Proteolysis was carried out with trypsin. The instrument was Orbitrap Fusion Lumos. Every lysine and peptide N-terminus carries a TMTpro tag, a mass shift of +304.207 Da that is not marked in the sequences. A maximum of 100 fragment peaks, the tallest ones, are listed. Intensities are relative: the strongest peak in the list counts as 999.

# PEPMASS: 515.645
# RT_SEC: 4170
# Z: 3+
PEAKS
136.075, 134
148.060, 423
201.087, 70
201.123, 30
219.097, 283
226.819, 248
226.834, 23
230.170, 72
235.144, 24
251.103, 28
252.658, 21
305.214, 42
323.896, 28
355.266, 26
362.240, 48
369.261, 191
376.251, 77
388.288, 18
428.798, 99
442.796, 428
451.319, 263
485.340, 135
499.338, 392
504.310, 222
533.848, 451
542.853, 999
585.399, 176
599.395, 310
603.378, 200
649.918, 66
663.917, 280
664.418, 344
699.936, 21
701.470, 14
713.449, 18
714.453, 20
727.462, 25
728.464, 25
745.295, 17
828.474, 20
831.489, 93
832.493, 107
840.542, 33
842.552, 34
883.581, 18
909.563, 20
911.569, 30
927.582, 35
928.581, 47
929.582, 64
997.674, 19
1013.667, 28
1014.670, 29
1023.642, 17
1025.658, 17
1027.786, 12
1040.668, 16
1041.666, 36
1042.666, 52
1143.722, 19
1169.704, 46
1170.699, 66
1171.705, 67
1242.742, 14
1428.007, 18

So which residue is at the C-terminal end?
Glutamate, written E.

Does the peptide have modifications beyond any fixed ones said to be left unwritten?
None to report.

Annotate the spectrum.
148.06 is y1; 201.09 is y2-H2O; 201.12 is int(IS); 219.10 is y2; 305.21 is whole tag; 369.26 is b1²⁺; 442.80 is b2²⁺; 499.34 is b3²⁺; 533.85 is b4-H2O²⁺; 542.85 is b4²⁺; 599.40 is b5²⁺; 663.92 is b6²⁺; 664.42 is b6²⁺+i; 997.67 is b3

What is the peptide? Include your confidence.
KFISIEAE
Probability: 99%

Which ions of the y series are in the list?
y1 and y2.